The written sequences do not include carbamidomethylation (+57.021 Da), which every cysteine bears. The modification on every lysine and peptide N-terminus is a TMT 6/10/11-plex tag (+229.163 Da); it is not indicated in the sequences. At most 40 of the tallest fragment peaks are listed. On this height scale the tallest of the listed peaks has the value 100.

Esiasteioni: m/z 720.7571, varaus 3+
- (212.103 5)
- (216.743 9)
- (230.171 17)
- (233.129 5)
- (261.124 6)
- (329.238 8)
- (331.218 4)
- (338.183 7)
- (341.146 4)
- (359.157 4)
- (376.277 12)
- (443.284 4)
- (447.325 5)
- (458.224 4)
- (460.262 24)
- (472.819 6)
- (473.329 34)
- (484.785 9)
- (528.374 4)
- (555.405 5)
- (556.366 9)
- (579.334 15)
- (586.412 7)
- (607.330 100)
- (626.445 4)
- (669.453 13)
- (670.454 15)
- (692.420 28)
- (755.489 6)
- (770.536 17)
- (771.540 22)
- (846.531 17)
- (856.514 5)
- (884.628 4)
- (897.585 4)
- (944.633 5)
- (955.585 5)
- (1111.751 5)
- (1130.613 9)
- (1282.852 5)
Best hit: LLVAESCGALAPYLPK
How sure: 0.99
Lower-ranked matches: none
Molecular formula: C94[13C]8H168N20[15N]2O26S; Mass error: +3.0 ppm; Share of listed intensity explained: 23%; Bond coverage: 8 of 15; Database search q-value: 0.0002; From protein: RAB11-binding protein RELCH (Relch, A0A8I5ZRA1); Order taken from the database: L1-V3, S6-A9, L10-A11, P12-Y13
Peak assignments: whole tag at 230.171; y1 at 376.277; y2 at 473.329; b3 at 555.405; y3 at 586.412; b4 at 626.445; b5 at 755.489; y5 at 846.531; b9 at 1130.613

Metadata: Material from Rattus norvegicus was analysed. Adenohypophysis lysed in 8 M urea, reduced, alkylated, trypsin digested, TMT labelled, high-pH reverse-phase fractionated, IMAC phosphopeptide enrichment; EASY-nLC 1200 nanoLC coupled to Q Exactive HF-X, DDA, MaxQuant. Experimental condition: material: adenohypophysis; multiplexed conditions: negative control and GnRH (gonadorelin) treated. Proteins were digested with trypsin. These are HCD spectra.